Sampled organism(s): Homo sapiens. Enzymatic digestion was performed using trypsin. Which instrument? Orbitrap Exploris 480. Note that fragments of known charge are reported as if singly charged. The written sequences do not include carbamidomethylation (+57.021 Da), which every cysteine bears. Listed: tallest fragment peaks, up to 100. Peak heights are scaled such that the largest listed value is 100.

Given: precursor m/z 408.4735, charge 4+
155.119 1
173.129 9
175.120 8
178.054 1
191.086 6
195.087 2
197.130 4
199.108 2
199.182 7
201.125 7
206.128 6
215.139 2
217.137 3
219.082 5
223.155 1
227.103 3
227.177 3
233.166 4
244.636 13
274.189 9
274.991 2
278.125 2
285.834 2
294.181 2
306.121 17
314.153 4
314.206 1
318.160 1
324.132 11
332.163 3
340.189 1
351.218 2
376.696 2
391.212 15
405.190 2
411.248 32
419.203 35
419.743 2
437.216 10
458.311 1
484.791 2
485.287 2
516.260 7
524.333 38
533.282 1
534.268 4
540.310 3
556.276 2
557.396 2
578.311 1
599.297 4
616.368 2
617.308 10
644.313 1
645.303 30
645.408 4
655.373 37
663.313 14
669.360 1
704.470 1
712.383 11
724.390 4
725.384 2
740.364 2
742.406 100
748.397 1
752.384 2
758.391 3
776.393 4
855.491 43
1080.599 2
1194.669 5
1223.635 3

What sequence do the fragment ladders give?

Neutral precursor mass: 1629.865 Da, from m/z 408.4735 at charge 4+.

y-ion series, C-terminus onward, starting at 19.018 (water plus a proton):
y1 175.120: +156.102 = R
y2 274.189: +99.069 = V
y3 411.248: +137.059 = H
y4 524.333: +113.085 = L/I
y5 655.373: +131.040 = M
y6 742.406: +87.033 = S
y7 855.491: +113.085 = L/I
y? 1194.669: +339.178 = an unassigned stretch
Difference between MH+ and the last y ion: 436.20 = an unassigned stretch

Reading from the N-terminal end, the b series starts at a proton (1.007):
b? 324.132: +323.125 = a gap consistent with H + W
b? 437.216: +113.084 = L/I
b? 534.268: +97.052 = P
b? 663.313: +129.045 = E
b? 776.393: +113.080 = L/I

These steps get as far as [323.125]LPELLSMLHVR, leaving the gaps open. L = Leu or Ile.

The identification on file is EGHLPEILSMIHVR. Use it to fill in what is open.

323.125: EGH, 323.123 by calculation
Peptide mass: 1629.866 Da (calculated).

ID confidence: 99%
Annotation: [(173.129, "LS-CO internal"), (175.120, "y1"), (191.086, "SM-CO internal"), (195.087, "GH internal"), (199.108, "PE-CO internal"), (199.182, "IL-CO internal"), (201.125, "LS internal"), (206.128, "y3++"), (219.082, "SM internal"), (227.103, "PE internal"), (227.177, "IL internal"), (274.189, "y2"), (285.834, "y7+++"), (306.121, "b3-H2O"), (314.206, "ILS internal"), (324.132, "b3"), (332.163, "b6++"), (340.189, "LPE internal"), (411.248, "y3"), (419.203, "b4-H2O"), (437.216, "b4"), (484.791, "y8++"), (516.260, "b5-H2O"), (524.333, "y4"), (534.268, "b5"), (540.310, "y9-H2O++"), (645.303, "b6-H2O"), (655.373, "y5"), (663.313, "b6"), (724.390, "y6-H2O"), (725.384, "y6-NH3"), (742.406, "y6"), (758.391, "b7-H2O"), (776.393, "b7"), (855.491, "y7"), (1080.599, "y9-NH3"), (1194.669, "y10")]